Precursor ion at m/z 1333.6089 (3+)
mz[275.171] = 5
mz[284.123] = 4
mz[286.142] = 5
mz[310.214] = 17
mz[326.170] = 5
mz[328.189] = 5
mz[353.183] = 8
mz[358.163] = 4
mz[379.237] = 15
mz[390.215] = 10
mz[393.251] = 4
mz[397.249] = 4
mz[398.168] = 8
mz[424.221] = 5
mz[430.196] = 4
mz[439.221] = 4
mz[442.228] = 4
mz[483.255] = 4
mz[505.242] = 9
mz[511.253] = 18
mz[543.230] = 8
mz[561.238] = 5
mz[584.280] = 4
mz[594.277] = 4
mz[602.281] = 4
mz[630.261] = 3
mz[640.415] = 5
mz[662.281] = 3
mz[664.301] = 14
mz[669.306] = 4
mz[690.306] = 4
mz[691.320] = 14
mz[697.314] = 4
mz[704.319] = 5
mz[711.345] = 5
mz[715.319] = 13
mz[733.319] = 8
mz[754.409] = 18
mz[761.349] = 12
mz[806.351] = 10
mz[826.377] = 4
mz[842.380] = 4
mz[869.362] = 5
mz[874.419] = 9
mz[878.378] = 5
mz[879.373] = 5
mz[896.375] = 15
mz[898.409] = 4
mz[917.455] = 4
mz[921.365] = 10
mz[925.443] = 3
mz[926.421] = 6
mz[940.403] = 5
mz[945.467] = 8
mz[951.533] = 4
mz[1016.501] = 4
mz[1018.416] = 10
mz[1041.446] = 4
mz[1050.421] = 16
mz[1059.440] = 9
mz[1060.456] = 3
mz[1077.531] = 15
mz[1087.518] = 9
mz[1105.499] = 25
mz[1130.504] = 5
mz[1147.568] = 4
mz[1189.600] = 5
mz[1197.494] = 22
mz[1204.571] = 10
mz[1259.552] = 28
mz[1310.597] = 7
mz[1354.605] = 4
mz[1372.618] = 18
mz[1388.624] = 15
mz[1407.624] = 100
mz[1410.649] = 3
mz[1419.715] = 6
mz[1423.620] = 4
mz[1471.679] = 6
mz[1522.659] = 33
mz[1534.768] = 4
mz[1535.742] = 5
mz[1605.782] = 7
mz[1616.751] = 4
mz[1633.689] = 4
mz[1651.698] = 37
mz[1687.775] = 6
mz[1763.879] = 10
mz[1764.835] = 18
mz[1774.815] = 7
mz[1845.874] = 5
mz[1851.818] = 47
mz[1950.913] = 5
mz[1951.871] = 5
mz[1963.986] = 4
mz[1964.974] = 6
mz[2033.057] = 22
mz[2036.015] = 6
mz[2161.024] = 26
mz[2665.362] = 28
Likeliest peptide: TAEQMTAYYAELVDAYP(ox)LVSIEDPLFEDDWDGWK via the M+2 peak
Confidence: secure
Modifications: oxidation on P17; Formula: C183H258N38O61S; Bond coverage: 24 of 33; Source protein: Enolase (eno2, A0ABY3Z4Z2); Order not shown by the fragments: T1-Q4, D14-L18, G32-K34
Assigned peaks: 390.215: y3+ | 505.242: y4+ | 691.320: y5+ | 806.351: y6+ | 921.365: y7+ | 1050.421: y8+ | 1197.494: y9+ | 1310.597: y10+ | 1407.624: y11+ | 704.319: y11++ | 1522.659: y12+ | 1651.698: y13+ | 826.377: y13++ | 1764.835: y14+ | 1851.818: y15+ | 926.421: y15++ | 1950.913: y16+ | 430.196: b4+ | 561.238: b5+ | 662.281: b6+ | 733.319: b7+ | 896.375: b8+ | 1059.440: b9+ | 1130.504: b10+ | 1259.552: b11+ | 1372.618: b12+ | 1471.679: b13+ | 1633.689: y13-H2O+ | 284.123: b3-H2O+ | 543.230: b5-H2O+ | 715.319: b7-H2O+ | 878.378: b8-H2O+ | 879.373: b8-NH3+ | 1041.446: b9-H2O+ | 1354.605: b12-H2O+ | 286.142: internal-VDA | 326.170: internal-DPL | 328.189: internal-LVD | 358.163: internal-IED | 398.168: internal-AYY | 602.281: internal-PLFED | 1060.456: b9+ isotope

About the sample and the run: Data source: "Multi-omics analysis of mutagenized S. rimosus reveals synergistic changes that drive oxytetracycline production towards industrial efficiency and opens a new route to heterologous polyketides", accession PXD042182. The analysed material came from Streptomyces rimosus subsp. rimosus. The sample: material: cells. The peptides come from proteins digested with trypsin. Measured on Q Exactive HF. Fragment m/z values are singly charged equivalents where a charge could be assigned, and as recorded otherwise.